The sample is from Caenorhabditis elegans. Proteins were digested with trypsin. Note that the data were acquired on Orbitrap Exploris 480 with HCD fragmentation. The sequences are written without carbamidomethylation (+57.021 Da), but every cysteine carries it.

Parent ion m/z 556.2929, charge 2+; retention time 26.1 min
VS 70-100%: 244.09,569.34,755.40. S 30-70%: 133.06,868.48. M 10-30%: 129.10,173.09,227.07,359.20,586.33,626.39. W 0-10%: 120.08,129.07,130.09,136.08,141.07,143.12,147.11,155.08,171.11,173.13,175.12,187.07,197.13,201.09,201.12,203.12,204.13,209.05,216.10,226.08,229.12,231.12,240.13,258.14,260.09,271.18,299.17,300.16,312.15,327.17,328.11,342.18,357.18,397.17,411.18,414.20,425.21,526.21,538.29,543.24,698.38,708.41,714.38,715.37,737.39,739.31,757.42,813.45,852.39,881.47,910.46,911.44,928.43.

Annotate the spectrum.
  143.12 internal-LG-28
  171.11 internal-LG
  175.12 y1
  187.07 internal-GE
  216.10 a2
  226.08 b2-18
  227.07 b2-17
  244.09 b2
  299.17 internal-QLG
  300.16 internal-LGE
  342.18 y3-17
  357.18 b3
  359.20 y3
  397.17 b4-17
  414.20 b4
  526.21 b5-17
  543.24 b5
  569.34 y5
  698.38 y6
  737.39 y7-18
  755.40 y7
  868.48 y8

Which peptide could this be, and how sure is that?
DQLGEPIPSR [99%]

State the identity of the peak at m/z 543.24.
m/z 543.24, ion b5, the first 5 residues (DQLGE), charge 1+.

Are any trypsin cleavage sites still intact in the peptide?
Missed cleavages: none.